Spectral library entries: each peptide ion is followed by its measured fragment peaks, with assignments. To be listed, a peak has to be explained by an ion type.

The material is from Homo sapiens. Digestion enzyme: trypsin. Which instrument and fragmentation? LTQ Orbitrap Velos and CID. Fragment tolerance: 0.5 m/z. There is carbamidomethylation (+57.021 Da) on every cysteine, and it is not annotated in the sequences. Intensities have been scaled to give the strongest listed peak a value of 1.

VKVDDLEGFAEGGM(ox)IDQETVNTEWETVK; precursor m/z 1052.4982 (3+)
1579.8:0.19 "y13+ iso1"
1578.8:0.18 "y13+"
1464.8:0.20 "b14+ or y26++"
1463.8:0.17 "y12+"
1335.7:0.20 "y11+"
1207.6:0.29 "y10+ iso1"
1206.7:0.49 "y10+"
1179.2:0.17 "y21++"
1132.9:0.16 "b21++"
1106.7:0.20 "y9+ iso1"
1105.7:0.30 "y9+"
1074.6:0.22 "b10+"
1017.0:0.16 "b19-H2O++"
1007.6:0.32 "y8+ iso1"
1006.6:1.00 "y8+"
1004.7:0.30 "b9+ iso1"
1003.7:0.39 "b9+"
976.7:0.30 "y17++"
975.8:0.29 "b18++"
892.5:0.29 "y7+"
856.6:0.14 "b8+"
847.2:0.24 "b16++"
799.6:0.27 "b7+"
791.5:0.21 "y6+"
662.6:0.19 "y5+"
Certainty: 99%

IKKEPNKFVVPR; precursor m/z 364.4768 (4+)
543.0:0.28 "b9++"
448.2:0.48 "y11+++"
405.6:0.25 "y10+++"
395.5:0.66 "b10+++"
371.3:0.13 "y3+"
355.9:0.17 "b6++"
353.3:1.00 "y3-H2O+ or b3-NH3+"
319.9:0.25 "y8+++"
272.3:0.73 "y2+"
Certainty: 98%